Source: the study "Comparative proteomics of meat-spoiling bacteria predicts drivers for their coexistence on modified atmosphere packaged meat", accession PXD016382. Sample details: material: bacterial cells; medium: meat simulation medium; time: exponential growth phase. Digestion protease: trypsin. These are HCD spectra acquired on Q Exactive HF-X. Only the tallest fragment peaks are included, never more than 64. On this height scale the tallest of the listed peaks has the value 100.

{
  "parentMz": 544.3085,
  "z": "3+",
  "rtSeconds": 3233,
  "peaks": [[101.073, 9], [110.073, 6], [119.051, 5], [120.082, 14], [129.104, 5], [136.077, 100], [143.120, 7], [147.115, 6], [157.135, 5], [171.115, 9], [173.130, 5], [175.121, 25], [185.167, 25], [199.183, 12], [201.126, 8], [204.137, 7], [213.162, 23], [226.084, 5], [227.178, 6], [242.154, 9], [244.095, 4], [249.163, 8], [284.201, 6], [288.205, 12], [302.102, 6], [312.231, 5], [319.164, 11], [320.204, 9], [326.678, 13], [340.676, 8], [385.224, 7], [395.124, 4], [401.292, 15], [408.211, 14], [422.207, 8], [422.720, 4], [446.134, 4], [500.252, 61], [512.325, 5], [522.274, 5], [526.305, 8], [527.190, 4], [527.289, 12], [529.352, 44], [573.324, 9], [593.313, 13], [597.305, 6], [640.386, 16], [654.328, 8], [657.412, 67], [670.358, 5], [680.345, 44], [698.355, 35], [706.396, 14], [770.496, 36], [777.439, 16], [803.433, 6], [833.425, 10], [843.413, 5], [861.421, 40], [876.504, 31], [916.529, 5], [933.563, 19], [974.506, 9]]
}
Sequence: RLDDPTYLQQILR [0.99]
Elemental formula: C72H119N21O22
Monoisotopic mass: 1629.8839 Da
Observed mass: 1629.904 Da
Residues the ladder does not order: R1-D3
Assigned peaks:
  101.073 imm. Q
  136.077 imm. Y
  175.121 y1
  199.183 int IL-CO
  227.178 int IL
  242.154 int LQ
  288.205 y2
  340.676 b6-H2O^2
  385.224 b3
  401.292 y3
  422.207 b7-H2O^2
  500.252 b4
  512.325 y4-NH3
  529.352 y4
  597.305 b5
  640.386 y5-NH3
  657.412 y5
  670.358 a6
  680.345 b6-H2O
  698.355 b6
  770.496 y6
  833.425 a7
  843.413 b7-H2O
  861.421 b7
  916.529 y7-NH3
  933.563 y7
  974.506 b8